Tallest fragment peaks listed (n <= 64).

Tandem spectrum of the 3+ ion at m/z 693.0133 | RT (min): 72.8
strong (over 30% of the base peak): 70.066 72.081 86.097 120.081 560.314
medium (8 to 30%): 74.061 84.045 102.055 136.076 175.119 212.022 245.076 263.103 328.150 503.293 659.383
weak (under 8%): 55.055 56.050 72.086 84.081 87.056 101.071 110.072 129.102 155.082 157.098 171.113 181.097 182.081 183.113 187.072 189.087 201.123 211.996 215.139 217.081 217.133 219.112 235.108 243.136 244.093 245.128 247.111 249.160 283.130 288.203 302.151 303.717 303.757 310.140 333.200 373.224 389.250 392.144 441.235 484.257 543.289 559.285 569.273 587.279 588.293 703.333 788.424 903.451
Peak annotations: 175.119 -> y1 +R; 288.203 -> y2 +I; 389.250 -> y3 +T; 503.293 -> y4 +N; 560.314 -> y5 +G; 659.383 -> y6 +V; 788.424 -> y7 +E; 903.451 -> y8 +D; 157.098 -> b2 +VG; 587.279 -> b6; 543.289 -> y5-NH3; 569.273 -> b6-H2O; 129.102 -> a2; 559.285 -> a6; 155.082 -> int(GP); 187.072 -> int(GE); 215.139 -> int(TI); 217.081 -> int(DE-CO); 217.133 -> int(PF-CO); 235.108 -> int(FD-CO); 243.136 -> int(EL); 244.093 -> int(GEG); 245.076 -> int(DE); 245.128 -> int(PF); 263.103 -> int(FD); 302.151 -> int(GPF); 310.140 -> int(PTE-H2O); 328.150 -> int(PTE); 392.144 -> int(FDE); 441.235 -> int(PTEL); 703.333 -> int(PTELFD); 70.066 -> immonium P; 72.081 -> immonium V; 74.061 -> immonium T; 84.045 -> immonium E-H2O; 86.097 -> immonium L/I; 87.056 -> immonium N; 102.055 -> immonium E; 120.081 -> immonium F
Candidates:
1. VGEGPFPTELFDEVGNTIR	confident, 99%
Molecular formula: C93H141N23O31 | Theoretical neutral mass: 2076.0164 Da | Intensity explained: 81% | Backbone bonds with an ion: 10 of 18 | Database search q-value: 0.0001 | Observed mass: 2076.018 Da

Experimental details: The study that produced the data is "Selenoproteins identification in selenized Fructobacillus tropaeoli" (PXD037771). Taxon: Fructobacillus tropaeoli. The sample: strain: CRL 2034; material: cell-free extract; medium: MRSf; time: 24 h growth; extract: size-exclusion chromatography selenium peak fraction, trypsin digest. The digestion used trypsin. Setup: Q Exactive HF, HCD.